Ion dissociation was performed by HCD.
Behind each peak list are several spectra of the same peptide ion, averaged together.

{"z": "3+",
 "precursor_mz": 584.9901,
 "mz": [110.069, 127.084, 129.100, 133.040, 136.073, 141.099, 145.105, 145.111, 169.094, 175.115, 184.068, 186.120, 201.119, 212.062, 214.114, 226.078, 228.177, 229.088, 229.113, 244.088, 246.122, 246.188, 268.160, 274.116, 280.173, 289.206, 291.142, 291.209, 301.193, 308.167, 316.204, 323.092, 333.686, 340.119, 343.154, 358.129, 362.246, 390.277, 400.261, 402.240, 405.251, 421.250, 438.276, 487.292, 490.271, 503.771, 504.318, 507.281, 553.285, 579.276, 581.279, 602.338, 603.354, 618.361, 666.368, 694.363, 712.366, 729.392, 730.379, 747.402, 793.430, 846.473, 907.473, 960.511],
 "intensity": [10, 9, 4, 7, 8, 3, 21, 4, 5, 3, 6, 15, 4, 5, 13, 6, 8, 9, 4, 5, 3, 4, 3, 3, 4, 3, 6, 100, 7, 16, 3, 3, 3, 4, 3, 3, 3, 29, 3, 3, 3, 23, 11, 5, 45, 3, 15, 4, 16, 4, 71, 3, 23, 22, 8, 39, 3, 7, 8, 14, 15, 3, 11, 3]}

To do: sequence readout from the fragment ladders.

The neutral mass is 1751.948 Da for the 3+ precursor at m/z 584.9901.

y series, reading in from the C-terminus, initial value water plus a proton (19.018):
y1 291.209: +272.191 = K(+144.10)
y2 390.277: +99.068 = V
y3 504.318: +114.041 = N
y4 618.361: +114.043 = N
y5 747.402: +129.041 = E
y6 846.473: +99.071 = V
y7 960.511: +114.038 = N
How far from the last y ion to MH+? 792.44 = a gap, left open

b ladder (N-terminus first), start = proton (1.007):
b1 308.167: +307.160 = Y with the terminal +144.10
b2 421.250: +113.083 = L/I
b? 581.279: +160.029 = a gap, perhaps C + G
b? 694.363: +113.084 = L/I
b? 793.430: +99.067 = V
b? 907.473: +114.043 = N

What the steps support is [+144.1021]-YL[gap 160.029]LVNVENNVK[+144.1021]; they leave the rest open. Leu and Ile weigh the same, so both are written L.

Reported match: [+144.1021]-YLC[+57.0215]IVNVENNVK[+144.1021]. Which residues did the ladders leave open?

C[+57.0215] accounts for the 160.029 gap (calc. 160.031).
The peptide's calculated mass is 1751.948 Da.

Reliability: near certain
Peaks accounted for: 291.21 = y1, 390.28 = y2, 504.32 = y3, 618.36 = y4, 747.40 = y5, 846.47 = y6, 960.51 = y7, 308.17 = b1, 421.25 = b2, 581.28 = b3, 694.36 = b4, 793.43 = b5, 907.47 = b6, 487.29 = y3-NH3, 729.39 = y5-H2O, 730.38 = y5-NH3, 280.17 = a1, 553.29 = a3, 666.37 = a4, 186.12 = VN-CO internal, 201.12 = VE-CO internal, 214.11 = VN internal, 226.08 = EN-H2O internal, 229.09 = NN internal, 229.11 = VE internal, 244.09 = EN internal, 246.12 = LC[+57.0215]-CO internal, 274.12 = LC[+57.0215] internal, 340.12 = ENN-H2O internal, 343.15 = NVE internal, 358.13 = ENN internal, 133.04 = imm. C(cam), 136.07 = imm. Y, 145.11 = cleaved tag